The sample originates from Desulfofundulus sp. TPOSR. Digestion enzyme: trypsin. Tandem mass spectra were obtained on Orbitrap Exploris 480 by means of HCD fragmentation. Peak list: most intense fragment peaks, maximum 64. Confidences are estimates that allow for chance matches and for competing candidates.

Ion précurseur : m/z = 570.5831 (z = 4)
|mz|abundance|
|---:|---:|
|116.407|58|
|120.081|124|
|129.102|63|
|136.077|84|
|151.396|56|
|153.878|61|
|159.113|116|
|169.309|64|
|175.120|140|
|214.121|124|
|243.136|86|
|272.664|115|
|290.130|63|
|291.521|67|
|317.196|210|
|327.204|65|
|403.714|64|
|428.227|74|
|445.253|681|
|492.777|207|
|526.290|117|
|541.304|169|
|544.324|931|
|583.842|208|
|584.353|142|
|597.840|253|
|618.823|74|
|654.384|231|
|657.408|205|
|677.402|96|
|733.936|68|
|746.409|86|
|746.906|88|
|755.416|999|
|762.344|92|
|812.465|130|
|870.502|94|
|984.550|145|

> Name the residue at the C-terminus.
Arginine, R.

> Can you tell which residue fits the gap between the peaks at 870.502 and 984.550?
Spacing 114.048 -> asparagine (N), residue mass 114.043.

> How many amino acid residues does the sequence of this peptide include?
Residue count: 21.

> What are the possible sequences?
* VNIVLHGHNPILSDIIVQAAR, probability 99%

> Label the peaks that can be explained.
- 175.12: y1
- 317.20: y3
- 445.25: y4
- 544.32: y5
- 272.66: y5^2
- 657.41: y6
- 214.12: b2
- 327.20: b3
- 870.50: b8
- 984.55: b9
- 492.78: b9^2
- 541.30: b10^2
- 597.84: b11^2
- 654.38: b12^2
- 755.42: b14^2
- 428.23: y4-17
- 746.41: b14-18^2
- 746.91: b14-17^2
- 526.29: internal PILSD

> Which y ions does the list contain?
y1, y3, y4, y5 and y6.